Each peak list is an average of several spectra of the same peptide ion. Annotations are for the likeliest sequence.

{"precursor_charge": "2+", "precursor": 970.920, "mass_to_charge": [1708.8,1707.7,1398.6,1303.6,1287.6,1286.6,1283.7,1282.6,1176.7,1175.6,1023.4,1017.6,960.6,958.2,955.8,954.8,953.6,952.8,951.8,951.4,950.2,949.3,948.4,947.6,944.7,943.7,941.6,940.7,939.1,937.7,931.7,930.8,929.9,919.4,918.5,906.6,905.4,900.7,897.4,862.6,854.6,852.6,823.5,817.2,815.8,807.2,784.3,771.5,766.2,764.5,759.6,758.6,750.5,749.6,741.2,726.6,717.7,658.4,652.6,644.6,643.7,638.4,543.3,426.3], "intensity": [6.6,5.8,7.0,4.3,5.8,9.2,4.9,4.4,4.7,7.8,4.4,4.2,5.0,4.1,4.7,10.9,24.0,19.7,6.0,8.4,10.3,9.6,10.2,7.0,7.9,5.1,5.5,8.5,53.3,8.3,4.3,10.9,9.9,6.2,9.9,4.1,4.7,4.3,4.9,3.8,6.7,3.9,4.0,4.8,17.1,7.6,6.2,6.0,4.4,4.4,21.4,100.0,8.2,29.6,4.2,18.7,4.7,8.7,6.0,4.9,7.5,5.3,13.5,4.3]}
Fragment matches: b3 = 426.3; y5 = 543.3; b5 = 638.4; y12^2 = 652.6; y6 = 658.4; y14-18^2 or b6-17 = 749.6; y14^2 = 758.6; b6 = 766.2; y7 = 771.5; y15^2 = 815.8; b7 = 823.5; y8 = 918.5; y8 M+1 = 919.4; y9 = 1017.6; b9 = 1023.4; y11 = 1175.6; y11 M+1 = 1176.7; b11 = 1283.7; y12-17 = 1286.6; y12-17 M+1 = 1287.6; y12 = 1303.6; b12 = 1398.6; b15 = 1707.7; b15 M+1 = 1708.8
Proposed peptide: FYDPDQGTVM[Oxidation]IDGHDSK (very high, 99%)
Mods: oxidation on M10; Elemental formula: C83H121N21O31S; Monoisotopic mass: 1939.8258 Da; Explained intensity: 44%; Bond coverage: 11 of 16; From protein: Bile salt export pump (Abcb11, O70127); Protein's organism: Rattus norvegicus

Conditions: The specimen is from Rattus norvegicus. Spectra were acquired by CID fragmentation. Low-resolution MS/MS; allow 0.5 m/z on fragment masses.